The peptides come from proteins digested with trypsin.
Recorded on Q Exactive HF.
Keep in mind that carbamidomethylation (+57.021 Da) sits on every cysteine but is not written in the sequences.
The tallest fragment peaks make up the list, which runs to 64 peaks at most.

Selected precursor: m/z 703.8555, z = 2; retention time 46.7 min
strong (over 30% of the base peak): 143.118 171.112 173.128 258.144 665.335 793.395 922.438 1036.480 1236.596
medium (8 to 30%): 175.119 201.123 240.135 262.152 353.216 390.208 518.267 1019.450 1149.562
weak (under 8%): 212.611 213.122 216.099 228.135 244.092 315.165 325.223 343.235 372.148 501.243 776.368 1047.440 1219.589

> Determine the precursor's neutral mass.
Using (m/z − 1.00728) × 2, the mass is 1405.696 Da.

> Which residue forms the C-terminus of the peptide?
R (arginine).

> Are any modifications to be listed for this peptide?
The answer is no.

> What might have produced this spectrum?
AVSINEQFQQSR
Match confidence: 99%

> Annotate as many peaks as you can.
ion	m/z
y1	175.119
y2	262.152
y3	390.208
y4	518.267
y5	665.335
y6	793.395
y7	922.438
y8	1036.480
y9	1149.562
y10	1236.596
b2	171.112
b3	258.144
y4-NH3	501.243
y6-NH3	776.368
y8-NH3	1019.450
b3-H2O	240.135
b4-H2O	353.216
a2	143.118
int(SI-CO)	173.128
int(SI)	201.123
int(QS)	216.099
int(IN)	228.135
int(NE)	244.092
int(SIN)	315.165
int(NEQ)	372.148

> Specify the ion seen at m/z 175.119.
The ion y1 gives the peak at m/z 175.119; it corresponds to the last residue (R), charge 1+.

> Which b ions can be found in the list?
b2 and b3.